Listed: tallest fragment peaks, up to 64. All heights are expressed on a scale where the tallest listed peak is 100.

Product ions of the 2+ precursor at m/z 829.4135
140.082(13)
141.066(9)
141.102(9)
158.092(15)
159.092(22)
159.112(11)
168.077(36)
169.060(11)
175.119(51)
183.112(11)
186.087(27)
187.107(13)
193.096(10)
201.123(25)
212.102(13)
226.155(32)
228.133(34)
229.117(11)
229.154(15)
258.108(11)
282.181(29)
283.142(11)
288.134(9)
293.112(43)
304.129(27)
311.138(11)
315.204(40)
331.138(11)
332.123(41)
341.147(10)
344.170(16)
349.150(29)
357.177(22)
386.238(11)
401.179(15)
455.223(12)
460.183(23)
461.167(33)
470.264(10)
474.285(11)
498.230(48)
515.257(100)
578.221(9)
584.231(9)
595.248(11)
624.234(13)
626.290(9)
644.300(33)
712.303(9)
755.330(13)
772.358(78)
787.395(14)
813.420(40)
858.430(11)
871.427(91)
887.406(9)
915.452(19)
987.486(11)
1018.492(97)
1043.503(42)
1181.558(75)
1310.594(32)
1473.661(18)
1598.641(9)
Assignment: ISVEWGAGAGNTEAPKA (confidence 0.90)
Mods: none
Mass error: +1.0 ppm
Explained intensity: 20%
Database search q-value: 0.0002
Neutral mass: 1656.812 Da
Termini: one end was not made by the enzyme
Residues whose order the peaks leave open: I1-S2, V3-W5, G6-A7, G10-E13, P15-A17
Fragment annotation: immonium W at 159.092; b2-H2O+ at 183.112; b2+ at 201.123; b3-H2O+ at 282.181; y3+ at 315.204; y4+ at 386.238; y8+ at 787.395; y9+ at 858.430; b9+ at 871.427; y10+ at 915.452; y12+ at 1043.503

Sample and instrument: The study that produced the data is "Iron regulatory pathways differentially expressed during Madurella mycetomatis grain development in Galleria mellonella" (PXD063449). Sample origin: Madurella mycetomatis. Experimental condition: strain: MM55; material: mycelia; treatment: iron limitation; time: 7 days; medium: iron-deplete yeast nitrogen base with glucose and glutamine, pH 6.5; extract: SDS lysate, FASP tryptic digest. The proteins were cleaved with trypsin. Spectra were recorded on Q Exactive using HCD fragmentation.